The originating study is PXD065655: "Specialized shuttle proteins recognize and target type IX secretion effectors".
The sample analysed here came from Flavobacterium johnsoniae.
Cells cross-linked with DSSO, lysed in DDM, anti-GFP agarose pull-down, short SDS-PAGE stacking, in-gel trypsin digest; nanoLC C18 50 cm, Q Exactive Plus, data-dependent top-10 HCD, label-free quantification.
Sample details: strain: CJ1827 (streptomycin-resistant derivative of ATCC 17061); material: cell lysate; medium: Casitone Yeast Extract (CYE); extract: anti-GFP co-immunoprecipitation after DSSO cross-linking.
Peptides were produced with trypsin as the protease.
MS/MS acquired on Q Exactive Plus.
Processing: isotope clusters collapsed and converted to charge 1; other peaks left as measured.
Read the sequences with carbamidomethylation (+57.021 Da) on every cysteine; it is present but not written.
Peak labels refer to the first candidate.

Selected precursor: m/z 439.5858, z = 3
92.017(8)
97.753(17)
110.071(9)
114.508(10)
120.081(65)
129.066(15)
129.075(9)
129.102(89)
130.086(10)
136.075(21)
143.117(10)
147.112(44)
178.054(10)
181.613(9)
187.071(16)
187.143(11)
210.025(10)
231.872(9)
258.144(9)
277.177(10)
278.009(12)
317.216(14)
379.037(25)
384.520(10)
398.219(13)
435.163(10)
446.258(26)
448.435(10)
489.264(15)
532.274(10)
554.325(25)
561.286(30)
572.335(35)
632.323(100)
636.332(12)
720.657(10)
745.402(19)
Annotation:
129.102 → y1-H2O
130.086 → y1-NH3
147.112 → y1
258.144 → int. GLS
317.216 → y3
446.258 → y4
554.325 → b6-H2O
561.286 → y5
572.335 → b6
632.323 → y6
745.402 → y7
Possible sequences:
* KVGLSSLADEGIK: 99%
Chemical formula: C57H101N15O20 | Monoisotopic mass: 1315.7347 Da | Error: +0.6 ppm | Intensity explained: 52% | Bonds covered: 6 of 12 | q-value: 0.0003 | Neutral mass: 1315.736 Da